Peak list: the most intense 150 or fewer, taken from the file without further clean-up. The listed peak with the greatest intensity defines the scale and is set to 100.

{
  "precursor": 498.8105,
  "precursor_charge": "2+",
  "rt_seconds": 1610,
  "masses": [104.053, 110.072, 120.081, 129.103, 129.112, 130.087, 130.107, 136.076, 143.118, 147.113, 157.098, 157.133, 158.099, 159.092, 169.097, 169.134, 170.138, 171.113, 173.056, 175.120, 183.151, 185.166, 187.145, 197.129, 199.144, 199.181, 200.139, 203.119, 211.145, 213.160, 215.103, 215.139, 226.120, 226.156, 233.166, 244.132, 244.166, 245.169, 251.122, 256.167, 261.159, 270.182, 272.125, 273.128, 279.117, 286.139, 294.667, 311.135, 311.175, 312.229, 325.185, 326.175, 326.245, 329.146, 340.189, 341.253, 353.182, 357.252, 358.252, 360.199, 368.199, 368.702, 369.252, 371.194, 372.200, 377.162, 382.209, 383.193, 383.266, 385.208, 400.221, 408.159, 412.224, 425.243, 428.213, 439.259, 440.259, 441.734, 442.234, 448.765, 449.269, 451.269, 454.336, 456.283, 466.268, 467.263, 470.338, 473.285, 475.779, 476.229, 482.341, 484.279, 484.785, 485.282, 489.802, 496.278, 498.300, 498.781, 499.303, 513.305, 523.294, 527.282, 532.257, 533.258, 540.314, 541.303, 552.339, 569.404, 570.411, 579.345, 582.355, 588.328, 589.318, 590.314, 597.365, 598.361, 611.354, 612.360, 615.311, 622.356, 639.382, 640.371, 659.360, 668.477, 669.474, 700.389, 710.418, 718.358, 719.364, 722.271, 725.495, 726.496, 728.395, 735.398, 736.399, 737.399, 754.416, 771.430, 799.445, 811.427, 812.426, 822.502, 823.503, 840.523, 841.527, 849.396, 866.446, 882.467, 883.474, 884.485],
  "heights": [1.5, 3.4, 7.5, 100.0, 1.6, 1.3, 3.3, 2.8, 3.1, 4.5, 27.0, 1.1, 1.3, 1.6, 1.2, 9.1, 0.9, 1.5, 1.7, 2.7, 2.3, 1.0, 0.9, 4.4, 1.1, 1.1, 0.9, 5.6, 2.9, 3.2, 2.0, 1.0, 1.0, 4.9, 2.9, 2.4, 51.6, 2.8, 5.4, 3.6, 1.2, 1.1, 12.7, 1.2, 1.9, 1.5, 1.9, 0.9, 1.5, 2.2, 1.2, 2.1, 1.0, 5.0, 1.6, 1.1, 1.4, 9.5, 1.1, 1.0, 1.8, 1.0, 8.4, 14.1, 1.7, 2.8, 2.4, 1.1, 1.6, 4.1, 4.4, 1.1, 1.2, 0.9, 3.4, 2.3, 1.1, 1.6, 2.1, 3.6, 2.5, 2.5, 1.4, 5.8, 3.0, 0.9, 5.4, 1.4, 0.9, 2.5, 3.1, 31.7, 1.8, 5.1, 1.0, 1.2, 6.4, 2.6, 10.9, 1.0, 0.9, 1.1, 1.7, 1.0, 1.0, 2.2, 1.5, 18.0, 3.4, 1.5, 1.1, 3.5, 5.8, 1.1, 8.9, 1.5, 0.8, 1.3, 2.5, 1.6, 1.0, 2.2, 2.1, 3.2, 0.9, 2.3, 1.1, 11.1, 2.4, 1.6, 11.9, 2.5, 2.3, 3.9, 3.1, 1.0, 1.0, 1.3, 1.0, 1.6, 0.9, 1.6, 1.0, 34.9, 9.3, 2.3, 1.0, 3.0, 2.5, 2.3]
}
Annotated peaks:
129.103  a2
130.087  y1-NH3
130.107  a2 isotope
147.113  y1
157.098  b2
158.099  b2 isotope
173.056  int(DG)
183.151  int(IP-CO)
185.166  int(VL-CO)
199.144  int(VV)
211.145  int(IP)
213.160  int(VL)
215.103  int(VD)
226.156  y2-H2O
244.132  a3
244.166  y2
245.169  y2 isotope
256.167  int(GVV)
272.125  b3
273.128  b3 isotope
311.135  b4-H2O
312.229  int(VVL)
326.245  int(VLI)
329.146  b4
357.252  y3
358.252  y3 isotope
369.252  int(GVVL)
371.194  int(VDGV)
372.200  int(VDGV) isotope
400.221  a5
428.213  b5
470.338  y4
489.802  prec-H2O^2
527.282  b6
569.404  y5
570.411  y5 isotope
622.356  b7-H2O
640.371  b7
668.477  y6
669.474  y6 isotope
725.495  y7
726.496  y7 isotope
840.523  y8
841.527  y8 isotope
Peptide candidates:
1) GVDGVVLIPK	0.99
Monoisotopic mass: 995.6015 Da
Error: +4.9 ppm
Share of listed intensity explained: 58%
Cleavages seen: 8 of 9
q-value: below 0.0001
Observed mass: 995.606 Da

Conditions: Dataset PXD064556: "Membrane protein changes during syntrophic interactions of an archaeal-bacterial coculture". The study's record names Nitratidesulfovibrio vulgaris str. Hildenborough and Methanococcus maripaludis S2. The sample: material: whole cells; medium: CCMA medium, anaerobic, 37 °C; time: stationary phase. The protease used was trypsin. Note that the data were acquired on Orbitrap Exploris 480 with HCD fragmentation.